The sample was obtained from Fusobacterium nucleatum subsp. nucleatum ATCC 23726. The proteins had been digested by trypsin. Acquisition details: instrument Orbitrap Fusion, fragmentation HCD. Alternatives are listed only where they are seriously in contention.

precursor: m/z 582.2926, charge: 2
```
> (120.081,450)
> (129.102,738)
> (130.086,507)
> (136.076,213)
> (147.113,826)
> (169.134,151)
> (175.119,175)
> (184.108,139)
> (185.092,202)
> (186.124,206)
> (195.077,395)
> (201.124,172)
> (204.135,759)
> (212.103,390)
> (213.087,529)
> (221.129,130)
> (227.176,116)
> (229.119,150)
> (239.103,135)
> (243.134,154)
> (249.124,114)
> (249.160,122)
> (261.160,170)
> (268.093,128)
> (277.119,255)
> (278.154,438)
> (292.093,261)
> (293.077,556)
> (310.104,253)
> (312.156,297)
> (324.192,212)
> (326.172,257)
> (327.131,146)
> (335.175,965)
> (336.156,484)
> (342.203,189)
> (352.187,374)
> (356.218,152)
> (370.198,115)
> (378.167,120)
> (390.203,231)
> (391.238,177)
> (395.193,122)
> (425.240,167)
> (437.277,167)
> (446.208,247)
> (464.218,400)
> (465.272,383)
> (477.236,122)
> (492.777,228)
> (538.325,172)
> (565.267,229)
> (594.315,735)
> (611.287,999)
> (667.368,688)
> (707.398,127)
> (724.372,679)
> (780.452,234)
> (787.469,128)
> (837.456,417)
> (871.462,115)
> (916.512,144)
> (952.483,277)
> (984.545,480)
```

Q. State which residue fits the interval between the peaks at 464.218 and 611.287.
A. The separation is 147.069, consistent with phenylalanine (F) at residue mass 147.068.

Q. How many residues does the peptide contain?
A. Residues: 10.

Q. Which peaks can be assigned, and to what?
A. 120.081 (F immonium) | 129.102 (y1-H2O) | 130.086 (y1-NH3) | 147.113 (y1) | 184.108 (a2) | 186.124 (y2-H2O) | 195.077 (b2-NH3) | 204.135 (y2) | 212.103 (b2) | 310.104 (b3-NH3) | 326.172 (internal PDI) | 327.131 (b3) | 335.175 (y3) | 342.203 (internal DIL) | 390.203 (internal LFE) | 446.208 (y4-H2O) | 464.218 (y4) | 611.287 (y5) | 724.372 (y6) | 837.456 (y7) | 952.483 (y8)

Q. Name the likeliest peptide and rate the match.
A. NPDILFEMGK - confident

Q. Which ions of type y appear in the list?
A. y1, y2, y3, y4, y5, y6, y7 and y8.

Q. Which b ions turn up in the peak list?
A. b2 and b3.

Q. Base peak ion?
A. The peak at m/z 611.287 is assigned to y5, which represents the last 5 residues (FEMGK), charge 1+.